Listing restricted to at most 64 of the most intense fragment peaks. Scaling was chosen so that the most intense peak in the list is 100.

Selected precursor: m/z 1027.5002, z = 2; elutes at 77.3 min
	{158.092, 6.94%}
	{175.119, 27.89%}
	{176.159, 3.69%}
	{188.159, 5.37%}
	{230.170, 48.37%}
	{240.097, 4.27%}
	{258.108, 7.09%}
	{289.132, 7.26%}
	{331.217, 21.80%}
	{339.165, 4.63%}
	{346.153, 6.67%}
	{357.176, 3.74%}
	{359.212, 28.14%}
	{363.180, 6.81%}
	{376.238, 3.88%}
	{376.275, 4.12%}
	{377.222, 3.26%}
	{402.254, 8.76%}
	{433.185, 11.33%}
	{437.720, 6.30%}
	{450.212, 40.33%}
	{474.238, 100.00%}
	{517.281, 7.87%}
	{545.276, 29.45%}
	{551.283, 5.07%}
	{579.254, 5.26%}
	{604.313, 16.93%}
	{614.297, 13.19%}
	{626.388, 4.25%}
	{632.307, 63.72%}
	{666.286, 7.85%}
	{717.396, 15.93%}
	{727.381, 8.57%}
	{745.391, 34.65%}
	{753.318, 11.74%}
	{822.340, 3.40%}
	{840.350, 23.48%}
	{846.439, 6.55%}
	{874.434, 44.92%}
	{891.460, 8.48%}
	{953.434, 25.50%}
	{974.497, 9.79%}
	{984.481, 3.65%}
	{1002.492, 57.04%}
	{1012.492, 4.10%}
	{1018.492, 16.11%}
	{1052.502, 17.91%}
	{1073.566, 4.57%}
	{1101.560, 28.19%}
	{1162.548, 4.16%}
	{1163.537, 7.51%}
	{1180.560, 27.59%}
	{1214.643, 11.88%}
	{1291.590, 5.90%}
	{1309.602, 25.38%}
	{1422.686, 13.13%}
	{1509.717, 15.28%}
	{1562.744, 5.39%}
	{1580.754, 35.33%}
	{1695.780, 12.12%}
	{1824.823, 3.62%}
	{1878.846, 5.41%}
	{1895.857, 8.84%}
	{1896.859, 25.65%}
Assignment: [+229.1629]-EDASIEQVLSSSESGMR 99%
Mods: a TMT 6/10/11-plex tag on the N-terminus
Formula: C80[13C]4H141N22[15N]O34S
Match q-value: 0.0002
From protein: IP11925p (CT33083, Q9VBT8)
Neutral mass: 2052.986 Da
Order not fixed by the main ion series: G15-M16
Assignments: 175.119 [y1], 363.180 [y3], 450.212 [y4], 579.254 [y5], 666.286 [y6], 753.318 [y7], 840.350 [y8], 953.434 [y9], 1052.502 [y10], 1180.560 [y11], 1309.602 [y12], 1422.686 [y13], 1509.717 [y14], 1580.754 [y15], 1695.780 [y16], 359.212 [b1], 474.238 [b2], 545.276 [b3], 632.307 [b4], 745.391 [b5], 874.434 [b6], 1002.492 [b7], 1101.560 [b8], 1214.643 [b9], 158.092 [y1-NH3], 289.132 [y2-NH3], 346.153 [y3-NH3], 433.185 [y4-NH3], 822.340 [y8-H2O], 1162.548 [y11-H2O], 1163.537 [y11-NH3], 1291.590 [y12-H2O], 1562.744 [y15-H2O], 614.297 [b4-H2O], 727.381 [b5-H2O], 984.481 [b7-H2O], 331.217 [a1], 517.281 [a3], 604.313 [a4], 717.396 [a5], 846.439 [a6], 974.497 [a7], 1073.566 [a8], 1018.492 [precursor-H2O++], 240.097 [int EQ-H2O], 258.108 [int EQ], 339.165 [int EQV-H2O], 357.176 [int EQV], 230.170 [intact tag]

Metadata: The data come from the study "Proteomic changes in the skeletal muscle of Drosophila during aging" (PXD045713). The specimen is from Drosophila melanogaster. Sample conditions: run type: fraction series; strain: w1118; material: thorax (skeletal muscle), male; mixed conditions: age 1 week and 8 weeks; fraction: 1. Protease used: trypsin. Instrument: Orbitrap Fusion (fragmentation by HCD).